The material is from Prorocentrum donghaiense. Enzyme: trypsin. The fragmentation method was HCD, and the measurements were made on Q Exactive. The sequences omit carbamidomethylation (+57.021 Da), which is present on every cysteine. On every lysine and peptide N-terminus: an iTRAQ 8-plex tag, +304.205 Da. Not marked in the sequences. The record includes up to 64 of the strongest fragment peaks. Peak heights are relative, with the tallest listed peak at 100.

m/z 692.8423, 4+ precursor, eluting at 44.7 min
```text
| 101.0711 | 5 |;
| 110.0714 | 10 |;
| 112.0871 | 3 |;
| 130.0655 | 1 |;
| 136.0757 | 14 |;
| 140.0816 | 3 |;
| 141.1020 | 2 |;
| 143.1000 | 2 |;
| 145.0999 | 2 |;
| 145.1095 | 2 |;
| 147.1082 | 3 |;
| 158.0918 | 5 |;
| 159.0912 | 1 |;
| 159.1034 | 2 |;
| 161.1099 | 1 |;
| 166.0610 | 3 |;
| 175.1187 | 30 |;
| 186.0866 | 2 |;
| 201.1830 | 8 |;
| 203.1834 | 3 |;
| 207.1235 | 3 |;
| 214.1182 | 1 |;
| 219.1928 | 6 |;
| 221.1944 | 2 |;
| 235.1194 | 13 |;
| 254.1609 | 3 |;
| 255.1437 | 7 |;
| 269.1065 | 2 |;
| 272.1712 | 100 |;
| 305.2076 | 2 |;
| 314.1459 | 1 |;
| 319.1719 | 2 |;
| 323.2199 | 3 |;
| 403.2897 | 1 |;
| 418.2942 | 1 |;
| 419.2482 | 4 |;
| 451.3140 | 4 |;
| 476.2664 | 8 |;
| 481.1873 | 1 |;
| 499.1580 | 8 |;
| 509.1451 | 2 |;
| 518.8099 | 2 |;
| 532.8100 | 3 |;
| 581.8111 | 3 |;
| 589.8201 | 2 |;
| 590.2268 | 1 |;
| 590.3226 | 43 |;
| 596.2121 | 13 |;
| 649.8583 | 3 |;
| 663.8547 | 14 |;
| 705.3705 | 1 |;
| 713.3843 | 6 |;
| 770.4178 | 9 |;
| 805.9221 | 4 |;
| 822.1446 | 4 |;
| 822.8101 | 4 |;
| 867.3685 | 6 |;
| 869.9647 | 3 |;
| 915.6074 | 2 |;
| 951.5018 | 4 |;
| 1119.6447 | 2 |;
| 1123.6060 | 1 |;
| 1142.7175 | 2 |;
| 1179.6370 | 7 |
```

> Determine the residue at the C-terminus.
Arginine (R).

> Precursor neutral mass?
2767.340 Da. Working: subtract the proton mass 1.00728 from the m/z, then multiply by 4.

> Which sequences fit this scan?
RFTQNLDFVNAQYPHMDDPR
Posterior probability: 99%

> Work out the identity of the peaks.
{"y1": 175.1187, "y2": 272.1712, "y7": 867.3685, "b4 2+": 419.2482, "b5 2+": 476.2664, "b6 2+": 532.8100, "b7": 1179.6370, "b7 2+": 590.3226, "b8 2+": 663.8547, "b9 2+": 713.3843, "b10 2+": 770.4178, "b11 2+": 805.9221, "b12 2+": 869.9647, "b13 2+": 951.5018, "y1-NH3": 158.0918, "y2-H2O": 254.1609, "y2-NH3": 255.1437, "b7-NH3 2+": 581.8111, "internal NA": 186.0866, "internal PH-CO": 207.1235, "internal VN": 214.1182, "internal PH": 235.1194, "internal HM": 269.1065, "internal NAQ": 314.1459, "internal PHMD": 481.1873, "internal HMDD": 499.1580, "internal PHMDD": 596.2121, "Q immonium": 101.0711, "H immonium": 110.0714, "R-NH3 immonium": 112.0871, "Y immonium": 136.0757}

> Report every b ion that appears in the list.
b4, b5, b6, b7, b8, b9, b10, b11, b12 and b13.